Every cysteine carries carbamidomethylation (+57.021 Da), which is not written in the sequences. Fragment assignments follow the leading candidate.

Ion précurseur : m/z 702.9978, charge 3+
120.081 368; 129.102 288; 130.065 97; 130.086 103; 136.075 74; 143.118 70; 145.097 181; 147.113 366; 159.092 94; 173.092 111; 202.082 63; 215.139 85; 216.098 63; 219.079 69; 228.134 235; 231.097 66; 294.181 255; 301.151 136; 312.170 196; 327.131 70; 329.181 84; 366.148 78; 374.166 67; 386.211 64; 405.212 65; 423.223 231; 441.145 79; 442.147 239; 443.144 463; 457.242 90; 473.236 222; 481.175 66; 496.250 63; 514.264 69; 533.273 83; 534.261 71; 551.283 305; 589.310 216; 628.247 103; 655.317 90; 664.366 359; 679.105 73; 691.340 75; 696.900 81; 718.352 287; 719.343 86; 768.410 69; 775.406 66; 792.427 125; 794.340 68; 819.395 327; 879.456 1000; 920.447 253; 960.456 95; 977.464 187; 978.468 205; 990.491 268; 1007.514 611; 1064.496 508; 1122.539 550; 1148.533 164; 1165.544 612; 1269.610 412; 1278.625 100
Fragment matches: 147.113 -> y1; 294.181 -> y2; 423.223 -> y3; 551.283 -> y4; 664.366 -> y5; 792.427 -> y6; 879.456 -> y7; 1007.514 -> y8; 1122.539 -> y9; 1269.610 -> y10; 173.092 -> b2; 374.166 -> b4; 473.236 -> b5; 691.340 -> b7; 129.102 -> y1-H2O; 130.086 -> y1-NH3; 405.212 -> y3-H2O; 533.273 -> y4-H2O; 990.491 -> y8-NH3; 145.097 -> a2; 202.082 -> int. SN; 216.098 -> int. QS; 219.079 -> int. AM(ox); 301.151 -> int. SNV; 329.181 -> int. SQI; 366.148 -> int. FAM(ox); 457.242 -> int. QSQI; 481.175 -> int. AM(ox)FD; 120.081 -> Imm-F
Candidate sequences:
* ATSNVFAM(ox)FDQSQIQEFK [99%]
Mods: oxidation on M8
Chemical formula: C93H139N23O31S
Calculated monoisotopic mass: 2105.9728 Da
Matched intensity: 54%
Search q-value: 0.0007
Measured neutral mass: 2105.972 Da
Stretches of unproven order: A1-T2, S3-N4, F6-A7

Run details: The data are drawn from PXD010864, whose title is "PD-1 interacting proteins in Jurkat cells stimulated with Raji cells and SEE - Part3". Derived from Homo sapiens. Recorded for this sample: strain: Jurkat T cells with Raji B cells; material: cell lysate; extract: Strep-Tactin affinity purification of PD-1 complexes. The peptides come from proteins digested with trypsin. The measurements were made on Orbitrap Fusion Lumos. Processing: isotope clusters collapsed and converted to charge 1; other peaks left as measured.